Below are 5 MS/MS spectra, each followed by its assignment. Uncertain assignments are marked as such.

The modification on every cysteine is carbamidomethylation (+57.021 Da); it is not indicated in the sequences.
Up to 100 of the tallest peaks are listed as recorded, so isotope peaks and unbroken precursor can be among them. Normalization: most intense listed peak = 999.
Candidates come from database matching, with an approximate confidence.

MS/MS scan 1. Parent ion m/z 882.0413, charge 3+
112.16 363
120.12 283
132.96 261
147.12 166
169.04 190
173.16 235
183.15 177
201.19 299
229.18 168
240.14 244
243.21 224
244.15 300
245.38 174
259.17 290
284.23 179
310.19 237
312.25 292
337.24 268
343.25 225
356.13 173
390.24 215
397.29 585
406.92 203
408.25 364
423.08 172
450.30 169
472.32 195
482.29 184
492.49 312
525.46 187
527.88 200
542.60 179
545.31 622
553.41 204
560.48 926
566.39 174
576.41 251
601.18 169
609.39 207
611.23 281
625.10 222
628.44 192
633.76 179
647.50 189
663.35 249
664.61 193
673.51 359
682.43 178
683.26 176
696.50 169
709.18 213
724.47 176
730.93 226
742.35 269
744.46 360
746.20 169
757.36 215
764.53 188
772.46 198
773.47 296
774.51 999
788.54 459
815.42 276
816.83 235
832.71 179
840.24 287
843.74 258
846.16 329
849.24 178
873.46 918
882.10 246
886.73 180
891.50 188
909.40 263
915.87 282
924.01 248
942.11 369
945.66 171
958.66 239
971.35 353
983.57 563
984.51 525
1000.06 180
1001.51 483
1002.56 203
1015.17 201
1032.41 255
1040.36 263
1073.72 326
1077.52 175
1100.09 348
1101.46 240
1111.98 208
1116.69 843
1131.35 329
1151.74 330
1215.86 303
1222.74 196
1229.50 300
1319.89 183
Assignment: SLPGES[Phospho]EEMMEEVDQVTLYSYK
ID confidence: toss-up, 60%
Alternatives: S[Phospho]LPGESEEMMEEVDQVTLYSYK - long shot, 35%
The site of the modification is ambiguous.
Annotated peaks for the first candidate:
ion	m/z
y1	147.12
a2	173.16
b2-18	183.15
b2	201.19
y2	310.19
b4-18 or y5^2	337.24
y3	397.29
b6-98	553.41
y4	560.48
y5	673.51
b7-98	682.43
b14-98^2	773.47
y6	774.51
y7	873.46
b8-18	891.50
b8	909.40
y8	1001.51
y8 iso1	1002.56
b9	1040.36
y9	1116.69
y10	1215.86
y20^2	1222.74

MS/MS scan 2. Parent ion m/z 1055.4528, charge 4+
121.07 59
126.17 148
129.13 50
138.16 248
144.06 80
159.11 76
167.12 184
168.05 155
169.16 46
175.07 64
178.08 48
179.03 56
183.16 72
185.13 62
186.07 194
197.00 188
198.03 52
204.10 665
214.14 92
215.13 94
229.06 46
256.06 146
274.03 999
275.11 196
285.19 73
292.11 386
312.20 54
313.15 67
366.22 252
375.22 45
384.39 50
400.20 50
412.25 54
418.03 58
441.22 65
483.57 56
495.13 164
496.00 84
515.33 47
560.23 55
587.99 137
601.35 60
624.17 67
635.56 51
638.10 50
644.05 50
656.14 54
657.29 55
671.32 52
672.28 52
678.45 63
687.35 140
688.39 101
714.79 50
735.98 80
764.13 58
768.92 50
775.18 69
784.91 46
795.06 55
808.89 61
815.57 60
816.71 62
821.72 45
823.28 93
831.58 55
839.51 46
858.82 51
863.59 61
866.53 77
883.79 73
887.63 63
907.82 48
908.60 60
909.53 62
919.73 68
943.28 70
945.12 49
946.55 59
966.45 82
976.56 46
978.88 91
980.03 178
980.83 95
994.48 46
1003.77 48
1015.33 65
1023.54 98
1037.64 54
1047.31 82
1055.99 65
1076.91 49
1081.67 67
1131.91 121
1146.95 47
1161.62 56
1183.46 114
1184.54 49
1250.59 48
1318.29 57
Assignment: unidentified

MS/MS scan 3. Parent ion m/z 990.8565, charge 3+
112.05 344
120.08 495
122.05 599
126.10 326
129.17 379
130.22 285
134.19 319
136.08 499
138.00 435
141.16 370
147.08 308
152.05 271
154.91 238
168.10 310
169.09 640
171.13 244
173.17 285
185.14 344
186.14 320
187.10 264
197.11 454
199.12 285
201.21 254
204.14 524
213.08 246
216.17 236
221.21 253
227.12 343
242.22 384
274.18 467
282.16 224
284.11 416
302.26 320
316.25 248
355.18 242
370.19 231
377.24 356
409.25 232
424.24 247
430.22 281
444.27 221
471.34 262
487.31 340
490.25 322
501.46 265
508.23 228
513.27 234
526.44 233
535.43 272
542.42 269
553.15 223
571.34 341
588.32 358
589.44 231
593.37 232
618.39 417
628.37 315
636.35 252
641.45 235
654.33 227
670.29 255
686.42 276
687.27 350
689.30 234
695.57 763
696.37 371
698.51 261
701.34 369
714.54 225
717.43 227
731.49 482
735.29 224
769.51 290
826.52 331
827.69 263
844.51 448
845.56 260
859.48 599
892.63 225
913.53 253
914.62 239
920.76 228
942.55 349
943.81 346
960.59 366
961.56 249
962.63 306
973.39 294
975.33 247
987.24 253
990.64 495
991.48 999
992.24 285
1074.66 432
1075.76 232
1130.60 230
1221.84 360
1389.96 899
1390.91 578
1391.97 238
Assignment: TFQLQLLS[Phospho]PSSSIVPAFNTGTITQVIK
ID confidence: toss-up, 45%
Alternatives: TFQLQLLSPSS[Phospho]SIVPAFNTGTITQVIK - long shot, 20%; TFQLQLLSPS[Phospho]SSIVPAFNTGTITQVIK - long shot, 15%; TFQLQLLSPSSS[Phospho]IVPAFNTGTITQVIK - long shot, 15%
The site of the modification is ambiguous.
Annotated peaks for the first candidate:
ion	m/z
imm(F)	120.08
y1-18	129.17
y1	147.08
a2	221.21
y2-18	242.22
b3	377.24
y4	487.31
b4	490.25
y5	588.32
b5	618.39
y13^2	695.57
y6	701.34
b6	731.49
b16-98^2 or b7-18	826.52
b7	844.51
b7 iso1	845.56
y8	859.48
b8-98	913.53
y9	960.59
y9 iso1	961.56
y10	1074.66
y10 iso1	1075.76
y11	1221.84

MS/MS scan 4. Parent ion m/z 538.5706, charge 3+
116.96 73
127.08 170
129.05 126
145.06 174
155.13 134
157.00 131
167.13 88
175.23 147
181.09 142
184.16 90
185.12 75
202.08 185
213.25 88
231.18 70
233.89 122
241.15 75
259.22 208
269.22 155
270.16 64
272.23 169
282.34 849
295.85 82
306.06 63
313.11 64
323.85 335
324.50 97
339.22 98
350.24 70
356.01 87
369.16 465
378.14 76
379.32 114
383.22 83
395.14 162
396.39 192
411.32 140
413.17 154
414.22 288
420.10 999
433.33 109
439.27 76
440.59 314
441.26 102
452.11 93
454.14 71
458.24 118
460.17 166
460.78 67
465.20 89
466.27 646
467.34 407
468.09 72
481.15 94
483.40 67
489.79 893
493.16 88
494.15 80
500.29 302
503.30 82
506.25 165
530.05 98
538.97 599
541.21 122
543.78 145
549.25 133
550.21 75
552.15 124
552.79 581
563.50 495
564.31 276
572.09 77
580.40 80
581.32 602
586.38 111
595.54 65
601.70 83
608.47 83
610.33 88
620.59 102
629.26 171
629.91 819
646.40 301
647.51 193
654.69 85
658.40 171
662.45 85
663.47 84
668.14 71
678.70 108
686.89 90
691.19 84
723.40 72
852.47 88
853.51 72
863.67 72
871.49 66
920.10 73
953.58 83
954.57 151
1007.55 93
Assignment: SGGGPGPSGSET[Phospho]PPPPR
ID confidence: very likely, 90%
Alternatives: SGGGPGPSGS[Phospho]ETPPPPR - long shot, 5%
The site of the modification is ambiguous.
Error: +1.1 ppm
Explained intensity: 33%
Annotated peaks for the first candidate:
ion	m/z
b2-18	127.08
b2	145.06
y1	175.23
b3	202.08
b4-18	241.15
y2	272.23
y5^2	282.34
y6-98^2	323.85
y3	369.16
b6-18	395.14
b6	413.17
y4	466.27
precursor-98^3	506.25
y10^2	552.79
y5	563.50
y12^2	629.91
y6-98	646.40
b10-18	723.40

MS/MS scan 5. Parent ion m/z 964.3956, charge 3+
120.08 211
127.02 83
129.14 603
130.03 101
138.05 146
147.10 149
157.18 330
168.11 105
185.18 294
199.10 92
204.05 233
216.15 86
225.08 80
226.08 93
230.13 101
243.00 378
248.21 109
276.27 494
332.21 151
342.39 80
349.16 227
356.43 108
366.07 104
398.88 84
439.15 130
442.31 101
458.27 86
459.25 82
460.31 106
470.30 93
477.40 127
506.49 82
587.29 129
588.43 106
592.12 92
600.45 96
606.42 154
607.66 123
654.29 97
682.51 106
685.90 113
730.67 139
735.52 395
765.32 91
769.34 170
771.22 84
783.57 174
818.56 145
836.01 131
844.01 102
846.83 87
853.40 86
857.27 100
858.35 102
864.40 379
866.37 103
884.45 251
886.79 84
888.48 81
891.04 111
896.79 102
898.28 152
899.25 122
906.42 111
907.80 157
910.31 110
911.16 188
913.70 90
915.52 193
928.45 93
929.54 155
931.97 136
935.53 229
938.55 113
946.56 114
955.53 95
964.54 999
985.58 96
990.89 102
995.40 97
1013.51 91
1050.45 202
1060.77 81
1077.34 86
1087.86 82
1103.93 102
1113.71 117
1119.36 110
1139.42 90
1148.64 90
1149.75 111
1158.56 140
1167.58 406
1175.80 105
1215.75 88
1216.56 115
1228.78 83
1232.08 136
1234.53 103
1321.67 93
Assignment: ALFKPPEDSQDDESDS[Phospho]DAEEEQTTK
ID confidence: toss-up, 50%
Alternatives: ALFKPPEDSQDDES[Phospho]DSDAEEEQTTK - toss-up, 40%
The site of the modification is ambiguous.
Annotated peaks for the first candidate:
ion	m/z
imm(F)	120.08
y1-18	129.14
y1	147.10
a2	157.18
b2	185.18
y2	248.21
b3	332.21
y3	349.16
b4-18	442.31
b4	460.31
y4	477.40
y5	606.42
b6	654.29
y6	735.52
b7 or y14-98^2	783.57
y7	864.40
precursor-98^3	931.97
y8	935.53
b9	985.58
y9	1050.45
b10	1113.71
y21-98^2 or y20^2	1167.58
y21^2	1216.56
b11	1228.78
y11-98	1234.53

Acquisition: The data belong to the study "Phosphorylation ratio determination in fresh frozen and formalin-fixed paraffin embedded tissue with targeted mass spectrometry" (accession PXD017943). The sample under study is from Homo sapiens. Mass spectrometer: Orbitrap Fusion Lumos. The fragment scans are low resolution (about ±0.5 m/z).